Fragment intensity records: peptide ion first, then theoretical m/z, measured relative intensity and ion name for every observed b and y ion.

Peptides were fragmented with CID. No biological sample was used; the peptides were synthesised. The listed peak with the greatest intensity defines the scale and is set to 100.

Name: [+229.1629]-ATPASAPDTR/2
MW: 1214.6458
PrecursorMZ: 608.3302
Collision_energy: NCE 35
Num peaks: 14
175.119 1 y1+
276.167 71 y2+
301.207 7 b1+
402.255 12 b2+
488.246 2 y4+
559.283 2 y5+
570.345 4 b4+
646.315 1 y6+
657.377 5 b5+
728.414 16 b6+
814.405 17 y8+
915.453 6 y9+
940.494 100 b8+
1041.541 2 b9+

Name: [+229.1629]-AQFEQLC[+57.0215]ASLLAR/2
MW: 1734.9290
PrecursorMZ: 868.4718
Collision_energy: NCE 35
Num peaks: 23
301.207 38 b1+
359.240 15 y3+
429.266 62 b2+
472.324 23 y4+
559.356 23 y5+
576.334 46 b3+
630.393 31 y6+
705.377 85 b4+
718.372 15 y12++
790.424 62 y7+
833.435 100 b5+
903.508 38 y8+
946.520 77 b6+
1031.567 92 y9+
1106.550 23 b7+
1160.609 54 y10+
1177.587 23 b8+
1264.619 23 b9+
1307.678 62 y11+
1377.703 31 b10+
1435.736 46 y12+
1490.787 8 b11+
1561.825 31 b12+

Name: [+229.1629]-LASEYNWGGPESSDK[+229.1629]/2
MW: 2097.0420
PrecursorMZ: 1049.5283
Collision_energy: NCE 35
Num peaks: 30
343.254 13 b1+
376.276 61 y1+
414.291 18 b2+
474.745 3 y7++
491.303 5 y2+
501.323 16 b3+
578.335 12 y3+
630.366 51 b4+
665.367 39 y4+
793.429 34 b5+
794.409 10 y5+
878.405 1 y14++
891.462 45 y6+
907.472 73 b6+
948.484 49 y7+
1005.505 100 y8+
1093.552 52 b7+
1150.573 35 b8+
1191.584 49 y9+
1207.594 31 b9+
1304.647 2 b10+
1305.627 35 y10+
1433.690 22 b11+
1468.691 27 y11+
1520.722 9 b12+
1597.733 6 y12+
1607.754 2 b13+
1684.765 15 y13+
1722.781 47 b14+
1755.802 18 y14+

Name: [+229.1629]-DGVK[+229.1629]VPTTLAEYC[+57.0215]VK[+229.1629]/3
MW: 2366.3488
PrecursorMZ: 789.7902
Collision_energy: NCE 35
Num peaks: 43
318.191 1 y3++
345.197 22 b1+
376.276 46 y1+
399.723 2 y4++
402.219 5 b2+
429.776 38 b4++
475.344 34 y2+
479.310 84 b5++
501.287 12 b3+
527.837 5 b6++
556.305 12 y7++
578.361 33 b7++
606.828 21 y8++
628.884 75 b8++
635.375 71 y3+
657.352 1 y9++
685.426 95 b9++
705.879 8 y10++
720.945 100 b10++
755.413 3 y11++
798.438 67 y4+
858.545 19 b4+
866.998 62 b12++
927.481 62 y5+
934.042 25 y12++
947.013 22 b13++
957.613 37 b5+
983.576 5 y13++
996.547 13 b14++
998.518 67 y6+
1012.087 26 y14++
1054.666 1 b6+
1111.602 20 y7+
1155.714 3 b7+
1212.650 16 y8+
1256.761 2 b8+
1313.697 4 y9+
1369.846 3 b9+
1410.750 40 y10+
1440.883 2 b10+
1509.818 4 y11+
1569.925 4 b11+
1732.989 2 b12+

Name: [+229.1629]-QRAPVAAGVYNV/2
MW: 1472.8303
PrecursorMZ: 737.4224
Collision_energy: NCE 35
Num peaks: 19
358.229 1 b1+
395.193 2 y3+
426.766 3 b6++
462.285 4 b7++
490.796 17 b8++
514.330 3 b2+
540.330 20 b9++
585.367 2 b3+
622.320 18 y6+
678.883 100 b11++
693.357 1 y7+
781.488 6 b5+
852.525 7 b6+
889.478 1 y9+
923.562 7 b7+
980.584 7 b8+
1079.652 15 b9+
1116.616 2 y11+
1242.716 5 b10+

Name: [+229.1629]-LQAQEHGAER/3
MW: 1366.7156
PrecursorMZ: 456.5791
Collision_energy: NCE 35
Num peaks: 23
175.119 24 y1+
216.614 1 y4++
285.143 44 y5++
304.162 4 y2+
343.254 11 b1+
349.664 4 y6++
375.199 12 y3+
413.694 8 y7++
432.220 100 y4+
449.212 6 y8++
468.759 40 b6++
471.313 38 b2+
497.269 16 b7++
513.242 3 y9++
532.788 17 b8++
542.350 29 b3+
569.279 61 y5+
597.309 50 b9++
670.409 28 b4+
698.322 25 y6+
799.451 45 b5+
826.380 2 y7+
897.417 2 y8+

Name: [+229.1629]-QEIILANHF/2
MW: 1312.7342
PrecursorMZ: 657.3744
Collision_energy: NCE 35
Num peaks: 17
303.145 25 y2+
357.700 4 y6++
358.229 5 b1+
414.242 12 y7++
417.188 12 y3+
487.271 15 b2+
488.225 15 y4+
574.835 57 b8++
600.355 22 b3+
601.309 22 y5+
713.440 47 b4+
714.393 27 y6+
826.524 49 b5+
827.477 34 y7+
897.561 58 b6+
956.520 3 y8+
1011.604 100 b7+

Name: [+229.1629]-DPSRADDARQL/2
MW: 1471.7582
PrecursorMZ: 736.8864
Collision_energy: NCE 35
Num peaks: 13
345.197 11 b1+
487.299 53 y4+
529.282 1 b3+
564.791 100 y10++
602.326 14 y5+
607.310 6 b9++
671.339 6 b10++
685.383 1 b4+
717.353 2 y6+
788.390 2 y7+
871.447 13 b6+
986.474 43 b7+
1128.576 10 y10+

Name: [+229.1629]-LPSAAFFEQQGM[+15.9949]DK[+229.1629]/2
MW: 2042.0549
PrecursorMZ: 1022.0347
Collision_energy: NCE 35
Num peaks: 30
343.254 52 b1+
376.276 61 y1+
440.307 1 b2+
491.303 10 y2+
527.339 9 b3+
598.376 20 b4+
638.338 2 y3+
669.413 32 b5+
687.832 1 y9++
695.360 23 y4+
723.350 1 y10++
758.869 1 y11++
816.482 40 b6+
823.418 9 y5+
850.911 62 y13++
951.477 21 y6+
963.550 28 b7+
1080.519 26 y7+
1092.593 51 b8+
1220.651 20 b9+
1227.588 33 y8+
1348.710 26 b10+
1374.656 30 y9+
1405.731 8 b11+
1445.693 21 y10+
1516.730 7 y11+
1552.767 6 b12+
1603.762 53 y12+
1667.794 41 b13+
1700.815 100 y13+

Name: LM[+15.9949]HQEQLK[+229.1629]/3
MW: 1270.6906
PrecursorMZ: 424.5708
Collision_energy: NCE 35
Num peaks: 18
245.184 9 y2++
261.127 1 b2+
263.626 2 b4++
309.213 6 y3++
328.147 15 b5++
373.734 1 y4++
376.276 100 y1+
392.176 64 b6++
398.186 7 b3+
437.763 2 y5++
448.718 15 b7++
489.360 64 y2+
506.293 11 y6++
526.244 5 b4+
579.811 7 y7++
617.418 7 y3+
655.287 9 b5+
783.345 10 b6+